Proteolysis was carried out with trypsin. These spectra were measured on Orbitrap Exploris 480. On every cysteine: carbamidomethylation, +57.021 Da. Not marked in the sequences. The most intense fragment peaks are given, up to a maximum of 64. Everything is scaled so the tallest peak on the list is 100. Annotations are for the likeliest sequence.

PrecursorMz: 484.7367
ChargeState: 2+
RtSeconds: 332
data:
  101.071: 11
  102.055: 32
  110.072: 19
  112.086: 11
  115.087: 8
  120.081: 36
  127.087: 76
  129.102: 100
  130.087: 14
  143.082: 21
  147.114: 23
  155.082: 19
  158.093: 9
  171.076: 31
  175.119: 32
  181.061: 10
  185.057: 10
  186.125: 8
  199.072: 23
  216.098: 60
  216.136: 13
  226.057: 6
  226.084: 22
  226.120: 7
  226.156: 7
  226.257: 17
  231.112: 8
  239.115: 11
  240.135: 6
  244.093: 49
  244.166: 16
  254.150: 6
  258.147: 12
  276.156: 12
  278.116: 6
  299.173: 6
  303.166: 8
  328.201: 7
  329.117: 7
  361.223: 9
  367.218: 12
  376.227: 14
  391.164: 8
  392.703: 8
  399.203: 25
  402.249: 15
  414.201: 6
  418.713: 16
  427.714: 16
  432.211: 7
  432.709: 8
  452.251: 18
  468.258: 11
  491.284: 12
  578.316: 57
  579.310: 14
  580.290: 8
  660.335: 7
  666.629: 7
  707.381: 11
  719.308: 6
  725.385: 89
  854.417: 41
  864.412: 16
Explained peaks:
147.114	y(1) +K
276.156	y(2) +E
491.284	y(4) +SK
578.316	y(5) +S
725.385	y(6) +F
427.714	y(7)^2 +E
244.093	b(2) +NE
391.164	b(3) +F
129.102	y(1)-H2O
130.087	y(1)-NH3
258.147	y(2)-H2O
707.381	y(6)-H2O
418.713	y(7)-H2O^2
226.084	b(2)-H2O
216.098	a(2)
303.166	SSK internal
432.211	SSKE internal
102.055	immonium E
120.081	immonium F
Assignment: NEFSSKEK
Match probability: 99%
Molecular formula: C41H65N11O16; Observed mass: 967.459 Da; Order taken from the database: S5-K6